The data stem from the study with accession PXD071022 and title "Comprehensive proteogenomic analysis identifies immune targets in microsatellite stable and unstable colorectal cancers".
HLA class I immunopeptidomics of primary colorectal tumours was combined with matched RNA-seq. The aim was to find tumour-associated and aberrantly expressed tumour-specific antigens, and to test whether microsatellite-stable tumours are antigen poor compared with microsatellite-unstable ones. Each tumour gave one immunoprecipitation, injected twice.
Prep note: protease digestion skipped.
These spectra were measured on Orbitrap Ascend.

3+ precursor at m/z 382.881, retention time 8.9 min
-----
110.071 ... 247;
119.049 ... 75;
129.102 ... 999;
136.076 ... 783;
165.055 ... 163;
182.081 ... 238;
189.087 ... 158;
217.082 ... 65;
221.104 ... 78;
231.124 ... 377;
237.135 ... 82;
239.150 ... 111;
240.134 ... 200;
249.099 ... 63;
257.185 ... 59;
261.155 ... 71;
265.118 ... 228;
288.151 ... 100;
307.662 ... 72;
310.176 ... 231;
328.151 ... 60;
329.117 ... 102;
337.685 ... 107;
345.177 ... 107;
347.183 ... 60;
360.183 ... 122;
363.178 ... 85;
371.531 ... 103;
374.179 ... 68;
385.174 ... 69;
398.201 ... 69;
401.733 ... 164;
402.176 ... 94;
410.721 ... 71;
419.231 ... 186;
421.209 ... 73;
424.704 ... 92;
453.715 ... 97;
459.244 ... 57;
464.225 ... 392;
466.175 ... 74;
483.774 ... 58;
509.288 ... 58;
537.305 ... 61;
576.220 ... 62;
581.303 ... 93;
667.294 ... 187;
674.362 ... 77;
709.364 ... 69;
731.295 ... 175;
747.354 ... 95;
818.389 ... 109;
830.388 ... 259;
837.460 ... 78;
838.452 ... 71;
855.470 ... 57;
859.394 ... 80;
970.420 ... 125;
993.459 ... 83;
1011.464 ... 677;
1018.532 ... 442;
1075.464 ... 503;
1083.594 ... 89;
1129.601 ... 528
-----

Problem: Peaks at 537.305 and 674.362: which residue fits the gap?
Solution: Subtraction gives 137.057, which matches the residue mass of histidine (H) (137.059).

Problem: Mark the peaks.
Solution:
182.08  y_1
310.18  y_2
537.31  y_4
674.36  y_5
337.69  y_5++
401.73  y_6++
459.24  y_7++
1018.53  y_8
345.18  b_3
837.46  b_7
419.23  b_7++
421.21  y_3-NH3
328.15  b_3-NH3
410.72  b_7-NH3++
110.07  H immonium
136.08  Y immonium

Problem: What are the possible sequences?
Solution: KTDKHVQKY (prob. 99%)
Probably mixed in: ASEKHQHM[Oxidation]Y, 3+, precursor 382.84. Ions: y_2 329.12, y_3 466.18, y_5 731.30, b_7 818.39, y_6 859.39, y_8 1075.46